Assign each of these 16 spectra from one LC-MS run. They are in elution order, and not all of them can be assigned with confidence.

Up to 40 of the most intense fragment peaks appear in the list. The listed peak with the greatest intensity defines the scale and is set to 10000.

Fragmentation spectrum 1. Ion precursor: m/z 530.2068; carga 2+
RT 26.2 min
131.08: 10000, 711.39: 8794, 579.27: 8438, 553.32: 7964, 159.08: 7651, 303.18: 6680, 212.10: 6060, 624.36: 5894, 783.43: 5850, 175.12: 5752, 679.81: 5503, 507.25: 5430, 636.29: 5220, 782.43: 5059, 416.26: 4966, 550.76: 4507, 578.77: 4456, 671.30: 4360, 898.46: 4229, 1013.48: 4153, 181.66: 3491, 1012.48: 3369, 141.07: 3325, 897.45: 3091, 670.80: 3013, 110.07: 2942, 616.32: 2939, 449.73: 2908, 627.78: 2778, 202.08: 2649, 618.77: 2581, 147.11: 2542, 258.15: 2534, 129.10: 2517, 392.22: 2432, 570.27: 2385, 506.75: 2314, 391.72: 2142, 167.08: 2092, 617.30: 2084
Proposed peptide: unknown
Some peaks fit a peptide that may have been co-isolated: ASASNGSDDASAHIQR/3 at m/z 529.58, with 159.08: b2, 175.12: y1, 303.18: y2, 416.26: y3, 553.32: y4, 624.36: y5, 711.39: y6, 782.43: y7, 897.45: y8, 1012.48: y9

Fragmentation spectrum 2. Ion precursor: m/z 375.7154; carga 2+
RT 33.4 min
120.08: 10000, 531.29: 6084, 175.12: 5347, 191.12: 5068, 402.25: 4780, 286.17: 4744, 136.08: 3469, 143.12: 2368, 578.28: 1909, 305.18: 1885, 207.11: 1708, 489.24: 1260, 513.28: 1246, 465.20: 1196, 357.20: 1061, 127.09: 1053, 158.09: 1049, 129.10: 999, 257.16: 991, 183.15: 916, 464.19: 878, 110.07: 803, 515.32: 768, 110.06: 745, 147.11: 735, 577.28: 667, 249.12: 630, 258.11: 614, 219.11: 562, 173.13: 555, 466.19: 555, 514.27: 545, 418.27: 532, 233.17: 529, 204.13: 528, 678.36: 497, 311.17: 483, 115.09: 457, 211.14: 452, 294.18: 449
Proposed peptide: no reliable match

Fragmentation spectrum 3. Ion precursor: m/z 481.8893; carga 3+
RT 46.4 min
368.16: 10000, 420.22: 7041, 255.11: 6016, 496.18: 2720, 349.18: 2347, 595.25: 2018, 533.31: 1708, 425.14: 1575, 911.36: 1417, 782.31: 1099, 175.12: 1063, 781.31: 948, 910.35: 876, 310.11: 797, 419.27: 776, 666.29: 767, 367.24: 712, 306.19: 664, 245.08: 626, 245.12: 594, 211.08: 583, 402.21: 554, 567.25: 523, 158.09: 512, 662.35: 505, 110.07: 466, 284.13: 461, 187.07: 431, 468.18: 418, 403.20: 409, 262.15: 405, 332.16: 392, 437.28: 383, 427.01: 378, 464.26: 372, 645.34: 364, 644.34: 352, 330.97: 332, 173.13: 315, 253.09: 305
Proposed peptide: DGHDAVADEIASSR selected as M+1 [0.90]
Elemental formula: C57H91N19O25
Order not fixed by the main ion series: D1-H3
Marked peaks: 175.12: y1, 262.15: y2, 349.18: y3, 420.22: y4, 533.31: y5, 662.35: y6, 310.11: b3, 425.14: b4, 496.18: b5, 595.25: b6, 666.29: b7, 781.31: b8, 910.35: b9, 158.09: y1-NH3, 245.12: y2-NH3, 332.16: y3-NH3, 402.21: y4-H2O, 644.34: y6-H2O, 468.18: a5, 567.25: a6, 187.07: int DA, 245.08: int DE, 253.09: int HD, 110.07: immonium H, 645.34: y6-H2O M+1, 782.31: b8 M+1, 911.36: b9 M+1

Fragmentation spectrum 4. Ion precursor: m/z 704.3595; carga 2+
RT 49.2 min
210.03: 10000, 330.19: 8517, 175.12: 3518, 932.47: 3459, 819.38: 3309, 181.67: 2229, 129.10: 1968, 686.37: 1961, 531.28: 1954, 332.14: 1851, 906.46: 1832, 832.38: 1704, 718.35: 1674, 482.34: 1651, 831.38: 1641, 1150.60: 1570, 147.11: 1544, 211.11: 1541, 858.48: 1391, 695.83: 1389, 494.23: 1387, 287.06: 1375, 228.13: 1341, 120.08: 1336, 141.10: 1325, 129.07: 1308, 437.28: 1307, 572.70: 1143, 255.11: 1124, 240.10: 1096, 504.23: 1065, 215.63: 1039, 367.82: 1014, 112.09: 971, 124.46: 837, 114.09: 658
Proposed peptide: no confident match

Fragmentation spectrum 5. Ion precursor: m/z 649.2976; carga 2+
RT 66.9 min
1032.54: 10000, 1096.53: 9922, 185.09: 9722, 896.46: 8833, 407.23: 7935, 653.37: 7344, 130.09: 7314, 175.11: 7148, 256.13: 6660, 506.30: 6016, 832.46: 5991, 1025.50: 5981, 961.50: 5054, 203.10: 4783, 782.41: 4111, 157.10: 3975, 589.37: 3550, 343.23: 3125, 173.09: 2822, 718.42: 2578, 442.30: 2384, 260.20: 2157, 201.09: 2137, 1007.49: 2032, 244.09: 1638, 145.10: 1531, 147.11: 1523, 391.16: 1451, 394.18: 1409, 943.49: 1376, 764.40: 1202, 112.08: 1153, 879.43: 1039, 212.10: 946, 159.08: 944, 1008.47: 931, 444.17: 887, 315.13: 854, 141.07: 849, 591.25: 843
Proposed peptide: none found
Some peaks fit a peptide that may have been co-isolated: TTAENEFVM[+15.9949]LK/2 at m/z 649.82, with 147.11: y1, 203.10: b2, 260.20: y2, 407.23: y3, 506.30: y4, 653.37: y5, 782.41: y6, 896.46: y7, 1025.50: y8, 1096.53: y9

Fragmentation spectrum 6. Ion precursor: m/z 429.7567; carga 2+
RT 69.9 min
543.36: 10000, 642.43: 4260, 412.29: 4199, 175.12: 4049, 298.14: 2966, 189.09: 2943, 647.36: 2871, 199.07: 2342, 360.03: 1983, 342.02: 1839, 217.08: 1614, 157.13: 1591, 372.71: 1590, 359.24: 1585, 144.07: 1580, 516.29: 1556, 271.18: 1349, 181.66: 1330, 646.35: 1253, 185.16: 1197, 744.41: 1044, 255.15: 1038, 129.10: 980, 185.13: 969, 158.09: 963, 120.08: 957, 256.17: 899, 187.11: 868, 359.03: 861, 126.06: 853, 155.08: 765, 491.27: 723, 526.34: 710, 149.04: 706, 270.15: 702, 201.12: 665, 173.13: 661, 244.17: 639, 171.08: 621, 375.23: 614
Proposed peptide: DTVLAALR [0.80]
Marked peaks: 175.12: y1, 359.24: y3, 543.36: y5, 642.43: y6, 217.08: b2, 158.09: y1-NH3, 271.18: y2-NH3, 526.34: y5-NH3, 199.07: b2-H2O, 298.14: b3-H2O, 189.09: a2, 157.13: int LA-CO, 173.13: int TV-CO, 185.13: int LA, 201.12: int TV, 256.17: int LAA

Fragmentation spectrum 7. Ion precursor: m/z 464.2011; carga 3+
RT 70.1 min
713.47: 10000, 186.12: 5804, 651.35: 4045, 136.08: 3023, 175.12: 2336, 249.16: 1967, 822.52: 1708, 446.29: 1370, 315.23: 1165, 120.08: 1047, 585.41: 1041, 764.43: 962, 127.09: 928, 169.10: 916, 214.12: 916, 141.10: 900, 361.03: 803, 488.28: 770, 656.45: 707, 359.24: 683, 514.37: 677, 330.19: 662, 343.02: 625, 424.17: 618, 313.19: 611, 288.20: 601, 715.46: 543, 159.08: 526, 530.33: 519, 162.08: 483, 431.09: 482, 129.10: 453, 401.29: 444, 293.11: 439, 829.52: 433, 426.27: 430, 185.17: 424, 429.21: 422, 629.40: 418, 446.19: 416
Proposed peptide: unknown
Some peaks fit a peptide that may have been co-isolated: NVGAAILIR/2 at m/z 463.79, with 175.12: y1, 214.12: b2, 288.20: y2, 401.29: y3, 514.37: y4, 585.41: y5, 656.45: y6, 713.47: y7

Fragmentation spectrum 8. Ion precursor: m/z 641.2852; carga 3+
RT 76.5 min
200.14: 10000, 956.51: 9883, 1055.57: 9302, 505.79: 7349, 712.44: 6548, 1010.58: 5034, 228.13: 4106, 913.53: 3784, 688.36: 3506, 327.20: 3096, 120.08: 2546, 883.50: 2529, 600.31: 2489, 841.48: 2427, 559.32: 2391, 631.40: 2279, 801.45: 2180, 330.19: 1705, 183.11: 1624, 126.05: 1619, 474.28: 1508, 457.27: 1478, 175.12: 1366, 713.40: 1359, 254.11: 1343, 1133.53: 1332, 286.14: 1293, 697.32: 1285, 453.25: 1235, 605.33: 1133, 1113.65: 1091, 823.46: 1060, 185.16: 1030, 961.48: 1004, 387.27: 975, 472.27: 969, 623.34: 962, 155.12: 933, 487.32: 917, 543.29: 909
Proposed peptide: unassigned
Some peaks fit a peptide that may have been co-isolated: FGDC[+57.0215]LEGDLVR/2 at m/z 640.80, with 175.12: y1, 387.27: y3, 559.32: y5, 688.36: y6, 801.45: y7, 961.48: y8, 1133.53: y10

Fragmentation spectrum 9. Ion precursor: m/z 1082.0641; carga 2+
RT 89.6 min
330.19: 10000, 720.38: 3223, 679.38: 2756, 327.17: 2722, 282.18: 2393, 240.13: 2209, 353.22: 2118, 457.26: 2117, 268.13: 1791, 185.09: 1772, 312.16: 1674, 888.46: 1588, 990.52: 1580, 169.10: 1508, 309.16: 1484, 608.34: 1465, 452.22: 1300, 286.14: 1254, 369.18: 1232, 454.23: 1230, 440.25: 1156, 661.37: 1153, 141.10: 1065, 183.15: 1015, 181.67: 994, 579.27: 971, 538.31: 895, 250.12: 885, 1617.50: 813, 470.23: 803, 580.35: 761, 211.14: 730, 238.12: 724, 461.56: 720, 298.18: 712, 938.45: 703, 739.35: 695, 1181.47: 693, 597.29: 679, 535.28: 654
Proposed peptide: unknown

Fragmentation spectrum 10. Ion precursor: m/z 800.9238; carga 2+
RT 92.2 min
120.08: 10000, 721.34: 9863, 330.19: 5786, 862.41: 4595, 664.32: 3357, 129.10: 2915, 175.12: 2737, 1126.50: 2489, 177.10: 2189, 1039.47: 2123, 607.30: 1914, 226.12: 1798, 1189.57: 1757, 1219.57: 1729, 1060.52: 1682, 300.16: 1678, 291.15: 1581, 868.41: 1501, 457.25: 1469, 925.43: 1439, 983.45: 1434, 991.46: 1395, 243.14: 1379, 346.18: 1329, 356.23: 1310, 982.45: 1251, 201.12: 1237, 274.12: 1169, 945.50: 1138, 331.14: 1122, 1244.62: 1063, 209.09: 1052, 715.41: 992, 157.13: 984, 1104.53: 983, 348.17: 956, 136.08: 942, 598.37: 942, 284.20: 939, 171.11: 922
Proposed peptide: unidentified

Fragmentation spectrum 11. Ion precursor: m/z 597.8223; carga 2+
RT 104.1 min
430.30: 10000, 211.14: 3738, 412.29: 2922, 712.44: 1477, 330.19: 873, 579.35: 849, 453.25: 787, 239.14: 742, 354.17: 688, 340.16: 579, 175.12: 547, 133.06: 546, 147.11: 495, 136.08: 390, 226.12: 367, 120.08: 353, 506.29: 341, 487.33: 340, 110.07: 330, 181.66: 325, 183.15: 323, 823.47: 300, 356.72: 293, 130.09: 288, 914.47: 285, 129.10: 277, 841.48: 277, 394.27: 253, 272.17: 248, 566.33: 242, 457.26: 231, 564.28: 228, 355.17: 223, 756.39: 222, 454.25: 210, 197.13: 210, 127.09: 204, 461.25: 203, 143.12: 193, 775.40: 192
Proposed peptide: none found

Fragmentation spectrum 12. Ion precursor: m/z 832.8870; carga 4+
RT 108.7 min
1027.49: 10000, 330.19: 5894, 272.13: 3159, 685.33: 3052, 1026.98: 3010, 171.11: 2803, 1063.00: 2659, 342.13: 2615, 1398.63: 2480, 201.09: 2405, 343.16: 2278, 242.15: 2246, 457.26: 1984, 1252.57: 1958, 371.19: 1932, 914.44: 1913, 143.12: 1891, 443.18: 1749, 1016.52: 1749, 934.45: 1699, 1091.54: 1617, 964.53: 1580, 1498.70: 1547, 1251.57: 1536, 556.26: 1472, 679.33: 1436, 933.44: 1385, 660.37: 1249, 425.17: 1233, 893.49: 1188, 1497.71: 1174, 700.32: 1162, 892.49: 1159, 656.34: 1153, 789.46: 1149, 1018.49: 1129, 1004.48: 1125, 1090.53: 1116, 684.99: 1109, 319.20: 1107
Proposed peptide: none found
Some peaks fit a peptide that may have been co-isolated: VAAEAPEDTIVFC[+57.0215]GVHFMAETAK/3 at m/z 831.73, with 171.11: b2, 242.15: b3, 319.20: y3, 371.19: b4, 934.45: y8, 1090.53: y10

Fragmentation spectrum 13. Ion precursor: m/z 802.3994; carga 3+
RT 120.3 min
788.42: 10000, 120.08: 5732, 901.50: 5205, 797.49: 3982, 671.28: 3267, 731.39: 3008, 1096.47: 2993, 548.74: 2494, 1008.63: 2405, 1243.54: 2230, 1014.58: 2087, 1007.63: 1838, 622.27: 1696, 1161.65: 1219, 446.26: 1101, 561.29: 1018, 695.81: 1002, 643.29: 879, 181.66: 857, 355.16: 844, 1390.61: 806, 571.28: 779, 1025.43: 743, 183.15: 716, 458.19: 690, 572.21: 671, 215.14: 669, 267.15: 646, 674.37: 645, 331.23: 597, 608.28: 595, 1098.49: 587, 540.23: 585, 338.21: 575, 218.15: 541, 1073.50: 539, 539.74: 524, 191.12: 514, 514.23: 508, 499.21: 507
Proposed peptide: unidentified
Some peaks fit a peptide that may have been co-isolated: GDFDHVPEQAFFLIGGLDDLAK/3 at m/z 802.07, with 218.15: y2, 331.23: y3, 446.26: y4, 561.29: y5, 572.21: b5, 671.28: b6, 674.37: y6, 731.39: y7, 788.42: y8, 901.50: y9, 1014.58: y10, 1025.43: b9, 1096.47: b10, 1161.65: y11, 1243.54: b11, 1390.61: b12

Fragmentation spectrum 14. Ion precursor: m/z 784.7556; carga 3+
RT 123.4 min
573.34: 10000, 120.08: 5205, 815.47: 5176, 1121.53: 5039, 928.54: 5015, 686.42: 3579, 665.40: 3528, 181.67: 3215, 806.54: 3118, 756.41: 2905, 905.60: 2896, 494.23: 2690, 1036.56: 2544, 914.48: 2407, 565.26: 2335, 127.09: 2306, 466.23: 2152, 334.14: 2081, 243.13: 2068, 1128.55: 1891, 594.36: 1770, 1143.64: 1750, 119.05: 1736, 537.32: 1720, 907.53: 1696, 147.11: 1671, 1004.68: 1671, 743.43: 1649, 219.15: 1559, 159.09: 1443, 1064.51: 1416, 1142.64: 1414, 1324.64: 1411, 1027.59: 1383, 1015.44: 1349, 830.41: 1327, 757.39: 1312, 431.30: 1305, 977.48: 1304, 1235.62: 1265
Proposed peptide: unknown

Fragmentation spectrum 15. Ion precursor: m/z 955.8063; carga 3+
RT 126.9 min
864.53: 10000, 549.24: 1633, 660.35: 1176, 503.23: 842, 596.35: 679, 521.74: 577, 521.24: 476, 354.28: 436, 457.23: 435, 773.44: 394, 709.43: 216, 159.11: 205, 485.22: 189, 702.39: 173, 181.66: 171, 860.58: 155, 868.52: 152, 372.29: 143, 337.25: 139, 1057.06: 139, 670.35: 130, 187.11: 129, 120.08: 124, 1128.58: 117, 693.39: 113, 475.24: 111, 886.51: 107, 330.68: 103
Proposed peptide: SVFDTLDGIDVMTEDINNLLPLM[+15.9949]QR [0.60]
Marked peaks: 660.35: y5, 330.68: y5++, 773.44: y6, 886.51: y7, 187.11: b2, 596.35: y5-CH4SO, 709.43: y6-CH4SO, 159.11: a2, 120.08: immonium F

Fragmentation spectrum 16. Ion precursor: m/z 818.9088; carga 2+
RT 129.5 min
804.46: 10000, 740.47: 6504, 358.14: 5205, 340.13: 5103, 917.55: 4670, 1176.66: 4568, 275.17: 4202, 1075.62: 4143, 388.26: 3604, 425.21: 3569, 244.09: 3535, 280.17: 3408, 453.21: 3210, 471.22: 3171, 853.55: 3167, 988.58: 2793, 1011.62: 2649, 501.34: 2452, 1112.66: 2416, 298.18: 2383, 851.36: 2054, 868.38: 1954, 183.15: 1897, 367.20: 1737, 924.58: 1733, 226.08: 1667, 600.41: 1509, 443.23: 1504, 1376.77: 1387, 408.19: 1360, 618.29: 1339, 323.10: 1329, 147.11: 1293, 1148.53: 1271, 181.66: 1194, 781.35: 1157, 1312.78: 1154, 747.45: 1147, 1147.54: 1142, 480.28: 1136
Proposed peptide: unidentified

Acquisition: The biological source of the sample is Mycobacterium tuberculosis H37Rv. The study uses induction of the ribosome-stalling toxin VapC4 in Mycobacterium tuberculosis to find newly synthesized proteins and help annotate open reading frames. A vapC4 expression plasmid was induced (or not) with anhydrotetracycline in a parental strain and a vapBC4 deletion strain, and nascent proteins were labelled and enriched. The peptides come from proteins digested with trypsin. For these measurements the instrument was Orbitrap Eclipse.